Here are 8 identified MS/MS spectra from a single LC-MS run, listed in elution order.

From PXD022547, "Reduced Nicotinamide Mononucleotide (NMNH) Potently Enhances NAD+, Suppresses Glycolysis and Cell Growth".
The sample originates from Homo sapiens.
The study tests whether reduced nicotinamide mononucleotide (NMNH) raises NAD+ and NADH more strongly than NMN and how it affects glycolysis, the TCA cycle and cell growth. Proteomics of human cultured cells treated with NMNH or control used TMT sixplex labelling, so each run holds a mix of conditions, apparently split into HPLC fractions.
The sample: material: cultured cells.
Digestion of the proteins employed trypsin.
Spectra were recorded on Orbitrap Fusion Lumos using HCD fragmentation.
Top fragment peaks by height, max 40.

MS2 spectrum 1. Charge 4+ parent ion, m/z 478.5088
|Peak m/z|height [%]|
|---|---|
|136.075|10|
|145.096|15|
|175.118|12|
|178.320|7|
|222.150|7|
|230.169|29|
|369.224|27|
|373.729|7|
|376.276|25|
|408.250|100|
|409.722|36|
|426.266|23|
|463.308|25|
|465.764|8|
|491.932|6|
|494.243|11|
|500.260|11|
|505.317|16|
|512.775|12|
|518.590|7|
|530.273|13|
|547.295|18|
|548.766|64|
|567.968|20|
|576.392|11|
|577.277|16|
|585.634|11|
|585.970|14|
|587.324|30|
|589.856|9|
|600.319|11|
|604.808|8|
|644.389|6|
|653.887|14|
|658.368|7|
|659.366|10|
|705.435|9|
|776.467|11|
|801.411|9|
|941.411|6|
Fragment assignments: y1 +K(+229.16) at 376.276, y2 +E at 505.317, y5 2+ +GPR at 408.250, y6 2+ +N(+0.98) at 465.764, y7 2+ +Y at 547.295, y8 2+ +D at 604.808, b2 2+ +(+229.16)-GR at 222.150, b5 2+ +PYD at 409.722, b7 2+ +YN(+0.98) at 548.766, b8 2+ +G at 577.277, y3-NH3 at 644.389, b2-NH3 at 426.266, b5-NH3 at 801.411, imm Y at 136.075, cleaved tag at 230.169
Proposed sequence: (+229.16)-GRPYDYN(+0.98)GPREK(+229.16)
Estimated probability: 0.99
PTMs: a TMT 6/10/11-plex tag on the N-terminus, deamidation on N7 and a TMT 6/10/11-plex tag on K12; Bonds covered: 8 of 11; Organism: Homo sapiens; Neutral mass: 1910.006 Da

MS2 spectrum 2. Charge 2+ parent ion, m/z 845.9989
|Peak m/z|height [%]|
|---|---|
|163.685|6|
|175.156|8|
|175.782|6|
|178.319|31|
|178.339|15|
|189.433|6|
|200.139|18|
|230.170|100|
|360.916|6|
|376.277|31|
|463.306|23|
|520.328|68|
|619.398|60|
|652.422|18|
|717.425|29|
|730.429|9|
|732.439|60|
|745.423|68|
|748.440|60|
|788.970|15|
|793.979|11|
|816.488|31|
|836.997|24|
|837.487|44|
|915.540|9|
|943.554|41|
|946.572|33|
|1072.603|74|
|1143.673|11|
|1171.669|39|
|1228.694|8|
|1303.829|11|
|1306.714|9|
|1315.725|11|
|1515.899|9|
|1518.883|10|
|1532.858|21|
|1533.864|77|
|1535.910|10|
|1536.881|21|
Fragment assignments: y1 +K(+229.16) at 376.277, y2 +S at 463.306, y3 +G at 520.328, y4 +V at 619.398, y5 +E at 748.440, y7 +VV at 946.572, y8 +K(+229.16) at 1303.829, y8 2+ at 652.422, y9 2+ +C(+57.02) at 732.439, y10 2+ +I at 788.970, b4 at 745.423, b6 +VV at 943.554, b7 +E at 1072.603, b8 +V at 1171.669, b9 +G at 1228.694, b10 +S at 1315.725, y5-H2O at 730.429, a2 at 200.139, a4 at 717.425, a8 at 1143.673, p-H2O 2+ at 836.997, p-NH3 2+ at 837.487, cleaved tag at 230.170
Proposed sequence: NIC(+57.02)K(+229.16)VVEVGSK(+229.16)
Estimated probability: 0.99
PTMs: carbamidomethylation on C3, a TMT 6/10/11-plex tag on K4 and a TMT 6/10/11-plex tag on K11; Bonds covered: 9 of 10; Organism: Homo sapiens; Neutral mass: 1689.983 Da

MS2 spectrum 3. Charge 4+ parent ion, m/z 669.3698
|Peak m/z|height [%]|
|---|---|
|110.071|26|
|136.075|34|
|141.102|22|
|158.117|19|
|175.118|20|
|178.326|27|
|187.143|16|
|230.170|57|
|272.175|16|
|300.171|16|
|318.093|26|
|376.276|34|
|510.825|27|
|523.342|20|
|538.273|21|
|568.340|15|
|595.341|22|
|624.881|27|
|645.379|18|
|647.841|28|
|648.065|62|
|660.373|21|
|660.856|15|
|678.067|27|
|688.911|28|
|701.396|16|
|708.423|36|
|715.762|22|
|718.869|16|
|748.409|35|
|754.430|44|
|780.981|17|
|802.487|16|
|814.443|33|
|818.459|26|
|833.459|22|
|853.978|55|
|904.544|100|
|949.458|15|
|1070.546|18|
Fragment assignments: y1 +K(+229.16) at 376.276, y2 +F at 523.342, y4 +NA at 708.423, y6 +PV at 904.544, y11 2+ at 701.396, y13 2+ +PE at 814.443, a2 at 187.143, int ATK(+229.16)D at 645.379, imm H at 110.071, cleaved tag at 230.170
Proposed sequence: LTSTATK(+229.16)DPEGFVGHPVNAFK(+229.16)
Estimated probability: 0.90
PTMs: a TMT 6/10/11-plex tag on K7 and a TMT 6/10/11-plex tag on K21; Bonds covered: 6 of 20; Organism: Homo sapiens; Neutral mass: 2673.450 Da

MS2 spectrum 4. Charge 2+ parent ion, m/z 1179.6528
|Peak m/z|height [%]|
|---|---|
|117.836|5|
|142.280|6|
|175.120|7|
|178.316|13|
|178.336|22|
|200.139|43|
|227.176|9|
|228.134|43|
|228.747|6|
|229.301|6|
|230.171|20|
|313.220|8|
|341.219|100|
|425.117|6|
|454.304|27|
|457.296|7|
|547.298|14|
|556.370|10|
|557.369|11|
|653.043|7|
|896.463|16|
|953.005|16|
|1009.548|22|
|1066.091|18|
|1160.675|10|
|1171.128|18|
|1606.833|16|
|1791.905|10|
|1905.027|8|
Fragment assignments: y1 +R at 175.120, y4 +WVS at 547.298, y7 +QQK(+229.16) at 1160.675, y11 at 1606.833, y13 +AN at 1791.905, y13 2+ at 896.463, y14 2+ +L at 953.005, y15 2+ +L at 1009.548, y16 2+ +L at 1066.091, b2 +NL at 228.134, b3 +L at 341.219, b4 +L at 454.304, a2 at 200.139, a3 at 313.220, int LL at 227.176, cleaved tag at 230.171
Proposed sequence: NLLLLANSTEEQQK(+229.16)WVSR
Estimated probability: 0.90
PTMs: a TMT 6/10/11-plex tag on K14; Bonds covered: 8 of 17; Organism: Homo sapiens; Neutral mass: 2357.291 Da

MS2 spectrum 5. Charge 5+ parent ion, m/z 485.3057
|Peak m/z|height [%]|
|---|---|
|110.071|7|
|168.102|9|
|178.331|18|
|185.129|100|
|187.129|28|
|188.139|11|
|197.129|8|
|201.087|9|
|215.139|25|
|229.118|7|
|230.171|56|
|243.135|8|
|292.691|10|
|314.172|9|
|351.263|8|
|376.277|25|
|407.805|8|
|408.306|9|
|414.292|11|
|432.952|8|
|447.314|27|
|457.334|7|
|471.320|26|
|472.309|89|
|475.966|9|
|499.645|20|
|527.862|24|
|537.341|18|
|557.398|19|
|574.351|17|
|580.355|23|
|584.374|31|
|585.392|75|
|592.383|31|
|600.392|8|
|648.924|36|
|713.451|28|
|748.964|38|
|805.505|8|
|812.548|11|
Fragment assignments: y1 +K(+229.16) at 376.277, y2 +A at 447.314, y3 +H at 584.374, y3 2+ at 292.691, y4 2+ +K(+229.16) at 471.320, y5 2+ +L at 527.862, y6 2+ +E at 592.383, y7 2+ +L at 648.924, y7 3+ at 432.952, y8 2+ +E at 713.451, y8 3+ at 475.966, y9 2+ +A at 748.964, y9 3+ at 499.645, y10 2+ +L at 805.505, y10 3+ at 537.341, y11 3+ +E at 580.355, b2 +K(+229.16)N at 472.309, b3 +L at 585.392, a3 at 557.398, int LA at 185.129, int AE at 201.087, int EL-CO at 215.139, int VE at 229.118, int EL at 243.135, int ELA at 314.172, int ELK(+229.16) at 600.392, imm H at 110.071, cleaved tag at 230.171
Proposed sequence: K(+229.16)NLVELAELELK(+229.16)HAK(+229.16)
Estimated probability: 0.99
PTMs: a TMT 6/10/11-plex tag on K1, a TMT 6/10/11-plex tag on K12 and a TMT 6/10/11-plex tag on K15; Bonds covered: 13 of 14; Organism: Homo sapiens; Neutral mass: 2421.492 Da

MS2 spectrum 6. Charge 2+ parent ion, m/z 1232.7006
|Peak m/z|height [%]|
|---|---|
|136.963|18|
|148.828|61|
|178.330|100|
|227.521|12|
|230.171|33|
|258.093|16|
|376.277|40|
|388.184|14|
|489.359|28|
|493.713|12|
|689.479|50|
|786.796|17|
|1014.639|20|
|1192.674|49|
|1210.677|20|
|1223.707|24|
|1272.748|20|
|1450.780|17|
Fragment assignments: y1 +K(+229.16) at 376.277, y2 +L at 489.359, y4 +TV at 689.479, y7 +PLD at 1014.639, y10 +SGN at 1272.748, b4 at 388.184, b11 at 1192.674, b14 +SGN at 1450.780, p-H2O 2+ at 1223.707, cleaved tag at 230.171
Proposed sequence: STQAPLIIRPDSGNPLDTVLK(+229.16)
Estimated probability: 0.90
PTMs: a TMT 6/10/11-plex tag on K21; Bonds covered: 6 of 20; Organism: Homo sapiens; Neutral mass: 2463.387 Da

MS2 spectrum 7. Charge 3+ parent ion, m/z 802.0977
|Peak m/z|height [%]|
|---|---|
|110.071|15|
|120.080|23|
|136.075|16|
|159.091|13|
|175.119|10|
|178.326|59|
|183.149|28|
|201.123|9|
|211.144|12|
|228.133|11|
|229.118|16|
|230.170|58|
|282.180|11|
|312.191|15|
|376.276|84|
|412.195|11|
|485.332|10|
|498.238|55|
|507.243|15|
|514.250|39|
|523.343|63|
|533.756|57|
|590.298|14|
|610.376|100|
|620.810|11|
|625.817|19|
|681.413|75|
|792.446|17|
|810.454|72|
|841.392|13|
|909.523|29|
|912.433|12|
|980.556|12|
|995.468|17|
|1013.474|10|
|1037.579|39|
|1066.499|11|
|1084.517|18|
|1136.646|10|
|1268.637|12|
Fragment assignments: y1 +K(+229.16) at 376.276, y2 +F at 523.343, y3 +S at 610.376, y4 +A at 681.413, y5 +E at 810.454, y6 +V at 909.523, y7 +A at 980.556, y8 +G at 1037.579, y9 +V at 1136.646, b3 +LAP at 282.180, b13 at 1268.637, y5-H2O at 792.446, int PI-CO at 183.149, int VE-CO at 201.123, int PI at 211.144, int AVG at 228.133, int VE at 229.118, int PIT at 312.191, int PITSD at 514.250, imm F at 120.080, cleaved tag at 230.170
Proposed sequence: LAPITSDPTEATAVGAVEASFK(+229.16)
Estimated probability: 0.90
PTMs: a TMT 6/10/11-plex tag on K22; Bonds covered: 10 of 21; Organism: Homo sapiens; Neutral mass: 2403.271 Da

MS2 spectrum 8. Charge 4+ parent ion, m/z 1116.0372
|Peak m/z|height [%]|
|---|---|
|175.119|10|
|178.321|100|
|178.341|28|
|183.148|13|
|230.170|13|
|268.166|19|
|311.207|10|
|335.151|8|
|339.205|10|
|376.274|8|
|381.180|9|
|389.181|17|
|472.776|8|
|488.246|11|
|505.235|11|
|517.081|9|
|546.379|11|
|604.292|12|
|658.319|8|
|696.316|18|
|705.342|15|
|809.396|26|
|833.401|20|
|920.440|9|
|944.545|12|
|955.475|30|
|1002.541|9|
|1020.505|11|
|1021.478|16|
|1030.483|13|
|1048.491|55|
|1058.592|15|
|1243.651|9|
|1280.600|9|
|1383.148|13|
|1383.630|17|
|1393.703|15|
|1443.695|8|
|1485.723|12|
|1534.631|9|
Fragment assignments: y1 +R at 175.119, y2 +C(+57.02) at 335.151, y5 +PTY at 696.316, y6 +L at 809.396, y8 +PD at 1021.478, b2 +(+229.16)-C(+57.02)D at 505.235, b3 +V at 604.292, b4 +T at 705.342, b5 +Q at 833.401, b6 +S at 920.440, b7 +Q at 1048.491, b7-H2O at 1030.483, a7 at 1020.505, int PLG at 268.166, int QPL at 339.205, cleaved tag at 230.170
Proposed sequence: (+229.16)-C(+57.02)DVTQSQPLGAVPLPPADC(+57.02)VLSTLC(+57.02)LDAAC(+57.02)PDLPTYC(+57.02)R selected as M+1
Estimated probability: 0.90
PTMs: a TMT 6/10/11-plex tag on the N-terminus, carbamidomethylation on C1, carbamidomethylation on C19, carbamidomethylation on C25, carbamidomethylation on C30 and carbamidomethylation on C37; Bonds covered: 11 of 37; Organism: Homo sapiens; Neutral mass: 4460.120 Da (M+1 peak)